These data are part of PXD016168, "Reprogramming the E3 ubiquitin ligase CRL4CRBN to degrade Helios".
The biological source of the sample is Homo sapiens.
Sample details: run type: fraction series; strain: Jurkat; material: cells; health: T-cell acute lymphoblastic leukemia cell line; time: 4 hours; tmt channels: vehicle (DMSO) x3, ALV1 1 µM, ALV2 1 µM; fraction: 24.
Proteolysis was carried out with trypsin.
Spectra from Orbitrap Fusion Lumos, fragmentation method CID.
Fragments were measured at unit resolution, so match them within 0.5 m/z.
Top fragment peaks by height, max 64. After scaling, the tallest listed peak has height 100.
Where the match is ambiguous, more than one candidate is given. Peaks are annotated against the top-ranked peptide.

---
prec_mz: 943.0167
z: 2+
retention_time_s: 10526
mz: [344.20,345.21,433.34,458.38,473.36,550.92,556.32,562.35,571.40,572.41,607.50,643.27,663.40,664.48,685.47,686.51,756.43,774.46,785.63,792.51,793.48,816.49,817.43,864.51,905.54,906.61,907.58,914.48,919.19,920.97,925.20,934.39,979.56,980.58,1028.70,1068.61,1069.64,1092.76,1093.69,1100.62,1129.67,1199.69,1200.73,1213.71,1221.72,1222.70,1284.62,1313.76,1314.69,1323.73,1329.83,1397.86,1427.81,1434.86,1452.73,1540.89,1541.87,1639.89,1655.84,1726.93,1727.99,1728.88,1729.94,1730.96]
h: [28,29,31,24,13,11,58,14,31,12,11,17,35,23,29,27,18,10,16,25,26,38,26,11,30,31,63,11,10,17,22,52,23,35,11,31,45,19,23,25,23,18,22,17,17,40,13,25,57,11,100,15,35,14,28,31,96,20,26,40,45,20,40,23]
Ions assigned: 344.20 (b1), 556.32 (b3), 643.27 (b4), 756.43 (b5), 785.63 (y7), 914.48 (y8), 934.39 (prec-H2O 2+), 1028.70 (y9), 1100.62 (b8), 1129.67 (y10), 1213.71 (b9), 1284.62 (b10), 1329.83 (y12), 1397.86 (b11), 1541.87 (y14), 1639.89 (b13)
Proposed sequence: (+229.16)-NPDSITNQ(+0.98)IALLEAR (confidence 95%)
PTMs: a TMT 6/10/11-plex tag on the N-terminus and deamidation on Q8
Chemical formula: C78[13C]4H138N21[15N]O28
Mass error: +1.8 ppm
Intensity explained: 29%
Cleavages seen: 11 of 14
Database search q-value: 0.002
Taxon: Homo sapiens